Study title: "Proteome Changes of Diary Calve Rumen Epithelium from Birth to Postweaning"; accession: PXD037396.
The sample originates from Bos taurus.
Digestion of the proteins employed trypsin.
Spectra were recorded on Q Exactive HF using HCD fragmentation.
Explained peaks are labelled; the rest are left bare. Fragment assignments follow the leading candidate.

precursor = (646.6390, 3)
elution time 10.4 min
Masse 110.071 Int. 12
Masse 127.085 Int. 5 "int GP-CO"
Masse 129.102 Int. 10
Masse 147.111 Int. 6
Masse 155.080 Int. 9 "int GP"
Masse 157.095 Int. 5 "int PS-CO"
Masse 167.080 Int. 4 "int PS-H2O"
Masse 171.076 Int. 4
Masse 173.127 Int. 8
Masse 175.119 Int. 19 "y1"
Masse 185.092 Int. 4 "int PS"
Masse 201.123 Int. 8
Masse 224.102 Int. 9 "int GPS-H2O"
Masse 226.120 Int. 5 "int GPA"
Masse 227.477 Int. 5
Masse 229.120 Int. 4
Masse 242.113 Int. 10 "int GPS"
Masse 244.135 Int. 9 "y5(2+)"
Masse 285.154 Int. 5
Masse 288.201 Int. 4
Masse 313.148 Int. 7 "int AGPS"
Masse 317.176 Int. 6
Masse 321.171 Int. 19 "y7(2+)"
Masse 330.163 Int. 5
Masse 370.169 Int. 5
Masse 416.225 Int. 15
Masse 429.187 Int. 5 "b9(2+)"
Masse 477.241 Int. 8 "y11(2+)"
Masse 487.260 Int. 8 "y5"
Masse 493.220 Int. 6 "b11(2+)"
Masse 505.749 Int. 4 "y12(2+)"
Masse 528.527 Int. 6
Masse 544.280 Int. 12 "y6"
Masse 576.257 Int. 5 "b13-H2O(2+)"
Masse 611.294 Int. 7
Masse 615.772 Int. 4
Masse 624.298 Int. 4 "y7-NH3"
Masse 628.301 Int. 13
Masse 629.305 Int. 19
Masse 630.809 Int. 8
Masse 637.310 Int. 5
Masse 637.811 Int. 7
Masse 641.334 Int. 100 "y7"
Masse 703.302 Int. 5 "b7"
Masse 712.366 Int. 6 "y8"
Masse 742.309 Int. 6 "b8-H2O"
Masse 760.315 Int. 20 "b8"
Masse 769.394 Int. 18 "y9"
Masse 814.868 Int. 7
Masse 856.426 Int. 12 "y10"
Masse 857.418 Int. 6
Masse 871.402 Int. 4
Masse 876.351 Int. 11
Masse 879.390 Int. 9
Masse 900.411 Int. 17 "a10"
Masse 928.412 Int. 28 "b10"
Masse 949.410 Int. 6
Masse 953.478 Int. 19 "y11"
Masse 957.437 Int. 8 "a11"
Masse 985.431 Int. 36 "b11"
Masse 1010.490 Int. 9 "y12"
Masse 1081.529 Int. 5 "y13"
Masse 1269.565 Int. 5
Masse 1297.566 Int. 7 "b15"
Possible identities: {"SGDRGETGPAGPSGAPGPAGSR": 0.99}
Formula: C77H124N28O31
Share of listed intensity explained: 68%
Cleavages seen: 12 of 21
Species: Bos taurus
Measured neutral mass: 1936.895 Da
Residues whose order the peaks leave open: S1-T7, P18-S21